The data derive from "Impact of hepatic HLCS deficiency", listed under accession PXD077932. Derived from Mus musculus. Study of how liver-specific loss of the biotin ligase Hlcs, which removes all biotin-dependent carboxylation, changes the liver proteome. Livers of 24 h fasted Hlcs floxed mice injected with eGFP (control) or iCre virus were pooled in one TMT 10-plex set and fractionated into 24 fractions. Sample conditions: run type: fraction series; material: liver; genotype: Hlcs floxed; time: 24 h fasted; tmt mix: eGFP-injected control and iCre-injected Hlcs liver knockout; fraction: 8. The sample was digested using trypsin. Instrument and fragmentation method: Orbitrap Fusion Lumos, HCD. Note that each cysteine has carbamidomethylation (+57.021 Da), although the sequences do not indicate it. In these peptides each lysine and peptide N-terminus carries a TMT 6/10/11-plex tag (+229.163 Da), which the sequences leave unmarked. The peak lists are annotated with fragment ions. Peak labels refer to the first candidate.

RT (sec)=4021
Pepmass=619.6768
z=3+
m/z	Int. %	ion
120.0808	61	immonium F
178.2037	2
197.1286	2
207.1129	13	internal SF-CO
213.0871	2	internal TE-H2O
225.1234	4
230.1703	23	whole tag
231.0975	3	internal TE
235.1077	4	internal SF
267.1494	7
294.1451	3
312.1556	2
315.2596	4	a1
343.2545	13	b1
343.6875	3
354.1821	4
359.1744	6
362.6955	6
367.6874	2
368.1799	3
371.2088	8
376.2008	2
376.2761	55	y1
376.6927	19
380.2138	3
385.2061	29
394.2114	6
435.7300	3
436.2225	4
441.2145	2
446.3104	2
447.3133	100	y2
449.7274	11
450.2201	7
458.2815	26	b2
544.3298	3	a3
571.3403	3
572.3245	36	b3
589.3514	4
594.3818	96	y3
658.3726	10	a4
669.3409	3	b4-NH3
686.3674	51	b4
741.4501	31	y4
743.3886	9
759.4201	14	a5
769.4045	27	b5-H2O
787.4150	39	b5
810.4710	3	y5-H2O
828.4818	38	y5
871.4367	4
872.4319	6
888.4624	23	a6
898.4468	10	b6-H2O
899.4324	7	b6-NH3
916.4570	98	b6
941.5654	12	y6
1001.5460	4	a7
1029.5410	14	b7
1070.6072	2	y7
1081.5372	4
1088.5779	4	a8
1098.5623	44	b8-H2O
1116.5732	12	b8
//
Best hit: LDNNTELSFFAK
Estimated probability: 99%
Alternative assignments: none in contention
Precursor error: +0.0 ppm | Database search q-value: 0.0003 | Protein match: Isocitrate dehydrogenase [NADP] cytoplasmic (Idh1, O88844) | Protein positions: 346-357 | Taxon: Mus musculus | Precursor neutral mass: 1856.009 Da | Order taken from the database: none